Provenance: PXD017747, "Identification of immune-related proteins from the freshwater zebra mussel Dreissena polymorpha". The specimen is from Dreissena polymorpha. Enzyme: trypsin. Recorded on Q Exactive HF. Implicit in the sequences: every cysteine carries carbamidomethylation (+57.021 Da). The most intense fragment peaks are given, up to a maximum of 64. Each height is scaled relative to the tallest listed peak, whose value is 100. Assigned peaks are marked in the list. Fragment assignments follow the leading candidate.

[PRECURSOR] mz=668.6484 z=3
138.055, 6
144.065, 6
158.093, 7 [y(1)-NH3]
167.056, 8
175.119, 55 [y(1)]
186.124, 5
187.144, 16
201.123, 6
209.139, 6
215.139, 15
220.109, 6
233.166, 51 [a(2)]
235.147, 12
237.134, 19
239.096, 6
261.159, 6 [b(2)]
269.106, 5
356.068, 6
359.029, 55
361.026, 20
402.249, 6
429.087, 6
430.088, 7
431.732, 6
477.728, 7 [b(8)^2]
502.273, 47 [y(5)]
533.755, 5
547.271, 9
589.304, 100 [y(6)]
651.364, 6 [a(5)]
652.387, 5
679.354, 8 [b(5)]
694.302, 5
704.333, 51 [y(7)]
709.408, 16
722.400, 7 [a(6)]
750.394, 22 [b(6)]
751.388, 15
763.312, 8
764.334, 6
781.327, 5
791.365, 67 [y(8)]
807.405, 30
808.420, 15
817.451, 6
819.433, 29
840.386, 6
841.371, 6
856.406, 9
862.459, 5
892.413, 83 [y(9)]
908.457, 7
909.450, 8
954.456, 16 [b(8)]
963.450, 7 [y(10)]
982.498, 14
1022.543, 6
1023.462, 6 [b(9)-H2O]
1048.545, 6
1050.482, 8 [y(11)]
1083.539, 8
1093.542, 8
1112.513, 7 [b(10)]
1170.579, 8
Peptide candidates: {"FIDRFAGM[+15.9949]SATSDSGAQAR": "near certain"}
Modified residues: oxidation on M8
Formula: C83H130N26O30S
Calculated monoisotopic mass: 2002.9167 Da
Bond coverage: 11 of 18
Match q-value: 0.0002
Protein match: C3/C5 convertase (DPMN_149684, A0A9D4J5J2)
Location: 162-180
Species: Dreissena polymorpha